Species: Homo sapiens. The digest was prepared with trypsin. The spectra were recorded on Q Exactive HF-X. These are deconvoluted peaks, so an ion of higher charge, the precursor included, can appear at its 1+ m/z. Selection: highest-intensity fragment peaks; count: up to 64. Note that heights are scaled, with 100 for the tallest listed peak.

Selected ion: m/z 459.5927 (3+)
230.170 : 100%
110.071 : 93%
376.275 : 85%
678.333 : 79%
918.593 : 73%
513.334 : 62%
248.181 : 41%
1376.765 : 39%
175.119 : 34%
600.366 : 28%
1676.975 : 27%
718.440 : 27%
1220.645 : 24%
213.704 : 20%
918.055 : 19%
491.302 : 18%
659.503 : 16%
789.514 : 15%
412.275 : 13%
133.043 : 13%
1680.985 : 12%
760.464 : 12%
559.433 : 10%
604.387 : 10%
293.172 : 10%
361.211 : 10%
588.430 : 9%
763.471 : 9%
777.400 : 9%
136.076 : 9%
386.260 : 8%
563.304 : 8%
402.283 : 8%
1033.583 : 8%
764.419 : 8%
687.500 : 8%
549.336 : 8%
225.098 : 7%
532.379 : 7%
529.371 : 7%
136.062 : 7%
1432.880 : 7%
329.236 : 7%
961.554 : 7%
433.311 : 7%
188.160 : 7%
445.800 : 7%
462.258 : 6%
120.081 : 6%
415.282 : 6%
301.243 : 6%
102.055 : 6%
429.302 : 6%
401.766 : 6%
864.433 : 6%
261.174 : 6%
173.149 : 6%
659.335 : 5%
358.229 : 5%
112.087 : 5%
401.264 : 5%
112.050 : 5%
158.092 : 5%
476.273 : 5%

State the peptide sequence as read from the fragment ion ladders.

Given a precursor m/z of 459.5927 and a charge of 3+, the neutral mass equals 1375.756 Da.

y series, read from the C-terminus, beginning at water plus a proton (19.018):
y1 376.275: +357.257 = K(+229.16)
y2 513.334: +137.059 = H
y3 600.366: +87.032 = S
MH+ - last y ion: 776.40 = an unresolved gap

The b ions, taken from the N-terminus, build up from a proton (1.007):
b1 361.211: +360.204 = M with the terminal +229.16
b2 462.258: +101.047 = T
b3 563.304: +101.046 = T
b4 678.333: +115.029 = D
b5 777.400: +99.067 = V
b6 864.433: +87.033 = S
(MH+ - H2O) less the final b ion: 494.32 = a gap, perhaps H + K(+229.16)

So the match is (+229.16)-MTTDVSHK(+229.16), and its mass works out to 1375.754 Da.

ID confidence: 99%
Ion assignments: H immonium = 110.071 | whole tag = 230.170 | b_1 = 361.211 | y_1 = 376.275 | b_2 = 462.258 | y_2 = 513.334 | b_3 = 563.304 | y_3 = 600.366 | b_4 = 678.333 | b_5 = 777.400 | b_6 = 864.433 | parent = 1376.765